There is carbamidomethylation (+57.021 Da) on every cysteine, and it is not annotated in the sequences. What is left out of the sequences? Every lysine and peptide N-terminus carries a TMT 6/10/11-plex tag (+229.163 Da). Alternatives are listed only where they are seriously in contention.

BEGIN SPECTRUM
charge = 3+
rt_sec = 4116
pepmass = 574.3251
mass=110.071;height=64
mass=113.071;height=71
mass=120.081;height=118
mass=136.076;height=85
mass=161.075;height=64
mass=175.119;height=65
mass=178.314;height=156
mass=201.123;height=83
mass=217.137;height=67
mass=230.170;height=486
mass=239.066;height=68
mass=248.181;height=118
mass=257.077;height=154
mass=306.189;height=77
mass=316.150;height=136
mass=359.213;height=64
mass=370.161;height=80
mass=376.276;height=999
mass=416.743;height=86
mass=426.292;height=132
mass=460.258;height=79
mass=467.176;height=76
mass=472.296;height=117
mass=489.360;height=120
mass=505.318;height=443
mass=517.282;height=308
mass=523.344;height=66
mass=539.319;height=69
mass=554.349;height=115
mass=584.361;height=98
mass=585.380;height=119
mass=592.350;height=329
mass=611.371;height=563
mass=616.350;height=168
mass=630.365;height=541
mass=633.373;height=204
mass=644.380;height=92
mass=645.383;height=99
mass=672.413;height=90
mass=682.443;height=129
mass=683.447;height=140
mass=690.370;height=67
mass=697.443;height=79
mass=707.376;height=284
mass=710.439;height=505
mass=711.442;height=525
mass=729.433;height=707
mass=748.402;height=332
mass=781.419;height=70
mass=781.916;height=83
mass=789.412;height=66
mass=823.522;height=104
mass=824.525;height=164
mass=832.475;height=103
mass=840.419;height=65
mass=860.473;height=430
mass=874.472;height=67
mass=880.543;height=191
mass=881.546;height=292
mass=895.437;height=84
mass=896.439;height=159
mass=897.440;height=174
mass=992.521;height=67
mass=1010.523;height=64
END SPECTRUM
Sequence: TADIVMIDQEK
Certainty: low, 50%
Runners-up: TADIVMLDQEK, low, 50%
Measured neutral mass: 1719.953 Da
Matched peaks, taking the likeliest candidate:
| m/z | ion |
|---|---|
| 230.170 | whole tag |
| 376.276 | y1+ |
| 505.318 | y2+ |
| 517.282 | b3+ |
| 616.350 | y3-NH3+ |
| 630.365 | b4+ |
| 633.373 | y3+ |
| 729.433 | b5+ |
| 748.402 | y4+ |
| 832.475 | a6+ |
| 860.473 | b6+ |
| 992.521 | y6+ |

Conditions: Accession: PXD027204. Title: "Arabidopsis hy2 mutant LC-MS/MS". Source organism: Arabidopsis thaliana. Experimental condition: strain: Col-4; material: seedlings; genotype: wild type; medium: half-strength Murashige and Skoog, 1% sucrose, agar; fraction: 5. Enzymatic digestion was performed using trypsin. Run on Orbitrap Fusion Lumos, fragmented with HCD.